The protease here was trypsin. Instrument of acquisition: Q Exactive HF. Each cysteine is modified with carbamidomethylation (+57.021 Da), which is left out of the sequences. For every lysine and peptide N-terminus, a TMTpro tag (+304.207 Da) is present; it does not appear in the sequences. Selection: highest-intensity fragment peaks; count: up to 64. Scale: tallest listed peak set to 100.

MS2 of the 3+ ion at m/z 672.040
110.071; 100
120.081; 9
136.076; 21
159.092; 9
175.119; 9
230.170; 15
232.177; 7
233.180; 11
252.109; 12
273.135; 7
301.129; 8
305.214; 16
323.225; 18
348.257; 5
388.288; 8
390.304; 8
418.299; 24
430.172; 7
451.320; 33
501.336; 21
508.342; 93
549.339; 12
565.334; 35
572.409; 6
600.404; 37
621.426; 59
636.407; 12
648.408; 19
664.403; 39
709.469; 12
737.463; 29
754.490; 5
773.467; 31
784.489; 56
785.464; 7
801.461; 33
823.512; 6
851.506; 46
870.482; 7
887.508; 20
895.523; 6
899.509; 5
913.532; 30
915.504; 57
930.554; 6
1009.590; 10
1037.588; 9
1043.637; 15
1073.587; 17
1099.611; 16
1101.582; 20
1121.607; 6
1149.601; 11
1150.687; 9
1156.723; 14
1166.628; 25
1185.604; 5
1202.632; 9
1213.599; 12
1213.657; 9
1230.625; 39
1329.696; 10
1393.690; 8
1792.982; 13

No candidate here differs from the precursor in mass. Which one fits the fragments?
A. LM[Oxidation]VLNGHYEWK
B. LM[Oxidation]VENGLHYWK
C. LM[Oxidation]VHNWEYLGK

Candidate C.

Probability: 0.99
Peaks accounted for: 451.32 [y1] | 508.34 [y2] | 621.43 [y3] | 784.49 [y4] | 913.53 [y5] | 1099.61 [y6] | 1213.66 [y7] | 418.30 [b1] | 565.33 [b2] | 664.40 [b3] | 801.46 [b4] | 915.50 [b5] | 1101.58 [b6] | 1230.63 [b7] | 1393.69 [b8] | 895.52 [y5-H2O] | 501.34 [b2-CH4SO] | 600.40 [b3-CH4SO] | 737.46 [b4-CH4SO] | 851.51 [b5-CH4SO] | 1037.59 [b6-CH4SO] | 1166.63 [b7-CH4SO] | 1213.60 [b7-NH3] | 1329.70 [b8-CH4SO] | 390.30 [a1] | 636.41 [a3] | 773.47 [a4] | 887.51 [a5] | 1073.59 [a6] | 1202.63 [a7] | 252.11 [HN internal] | 273.14 [NW-CO internal] | 301.13 [NW internal] | 430.17 [NWE internal] | 110.07 [imm. H] | 136.08 [imm. Y] | 159.09 [imm. W] | 305.21 [whole tag]